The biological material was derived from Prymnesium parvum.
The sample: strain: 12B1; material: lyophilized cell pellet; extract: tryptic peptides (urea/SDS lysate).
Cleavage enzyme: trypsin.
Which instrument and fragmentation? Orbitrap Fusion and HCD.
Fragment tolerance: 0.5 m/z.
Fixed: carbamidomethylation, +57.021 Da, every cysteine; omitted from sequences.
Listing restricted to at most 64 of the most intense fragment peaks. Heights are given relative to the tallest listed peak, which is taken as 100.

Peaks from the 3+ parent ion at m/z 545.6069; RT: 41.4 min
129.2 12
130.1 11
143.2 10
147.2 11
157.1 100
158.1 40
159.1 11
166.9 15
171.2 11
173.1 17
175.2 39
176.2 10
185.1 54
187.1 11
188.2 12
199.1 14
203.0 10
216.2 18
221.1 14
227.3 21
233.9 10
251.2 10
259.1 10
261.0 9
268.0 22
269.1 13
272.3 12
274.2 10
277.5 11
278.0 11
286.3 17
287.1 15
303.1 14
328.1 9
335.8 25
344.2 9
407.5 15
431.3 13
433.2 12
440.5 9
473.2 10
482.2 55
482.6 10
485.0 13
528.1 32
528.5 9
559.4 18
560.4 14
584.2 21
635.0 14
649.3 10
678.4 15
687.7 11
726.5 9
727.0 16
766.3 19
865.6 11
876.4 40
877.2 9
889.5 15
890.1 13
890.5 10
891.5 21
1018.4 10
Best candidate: ALPSTFESDQGAQKR 99%
Mods: none; Molecular formula: C69H111N21O25; Calculated mass: 1633.8060 Da; Intensity explained: 26%; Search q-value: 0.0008; Organism: Prymnesium parvum; Observed mass: 1633.799 Da
Annotation:
mz,ion
157.1,a2 or y1-H2O
175.2,y1
185.1,b2
216.2,y3 2+
303.1,y2
344.2,y6 2+
431.3,y3
559.4,y5
889.5,y8
1018.4,y9